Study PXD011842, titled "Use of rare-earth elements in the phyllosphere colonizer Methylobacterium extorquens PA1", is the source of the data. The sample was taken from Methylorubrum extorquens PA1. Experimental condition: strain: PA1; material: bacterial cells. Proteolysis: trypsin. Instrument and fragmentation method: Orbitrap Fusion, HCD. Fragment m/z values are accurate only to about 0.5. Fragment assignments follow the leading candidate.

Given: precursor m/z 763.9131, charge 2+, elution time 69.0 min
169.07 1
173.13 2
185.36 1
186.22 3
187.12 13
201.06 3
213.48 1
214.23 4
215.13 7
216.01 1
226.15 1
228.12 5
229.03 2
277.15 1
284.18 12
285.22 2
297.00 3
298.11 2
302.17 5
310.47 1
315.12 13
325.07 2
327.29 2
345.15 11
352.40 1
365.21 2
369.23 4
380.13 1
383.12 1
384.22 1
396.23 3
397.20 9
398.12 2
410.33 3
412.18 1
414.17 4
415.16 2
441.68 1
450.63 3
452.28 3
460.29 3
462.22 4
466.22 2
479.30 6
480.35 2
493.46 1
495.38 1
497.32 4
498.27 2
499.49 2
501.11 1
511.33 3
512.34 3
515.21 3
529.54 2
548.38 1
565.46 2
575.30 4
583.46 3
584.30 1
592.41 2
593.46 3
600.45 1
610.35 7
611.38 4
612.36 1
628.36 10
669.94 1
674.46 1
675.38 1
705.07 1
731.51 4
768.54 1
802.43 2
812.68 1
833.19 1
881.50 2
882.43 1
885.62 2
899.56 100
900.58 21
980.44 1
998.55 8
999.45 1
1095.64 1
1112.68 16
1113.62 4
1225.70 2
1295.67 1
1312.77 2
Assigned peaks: 345.15 y3 +GLR, 460.29 y4 +D, 575.30 y5 +D, 731.51 y7 +GV, 802.43 y8 +A, 899.56 y9 +P, 998.55 y10 +V, 1112.68 y11 +N, 1312.77 y13 +SI, 215.13 b2 +TL, 302.17 b3 +S, 628.36 b6 +INV, 327.29 y3-H2O, 881.50 y9-H2O, 284.18 b3-H2O, 397.20 b4-H2O, 511.33 b5-H2O, 610.35 b6-H2O, 187.12 a2, 398.12 b4-H2O M+1, 900.58 y9 M+1, 999.45 y10 M+1, 1113.62 y11 M+1
Rank 1: TLSINVPAGVDDGLR
Match confidence: confident, 99%
Next best: -
Mods: none
Calculated mass: 1525.8100 Da
Precursor mass error: +1.1 ppm
Share of listed intensity explained: 63%
Protein match: Chaperone protein DnaJ (dnaJ, A9W6R8)
Residues: 221-235
Taxon: Methylorubrum extorquens
Observed mass: 1525.812 Da
Order taken from the database: T1-L2, G9-V10, G13-R15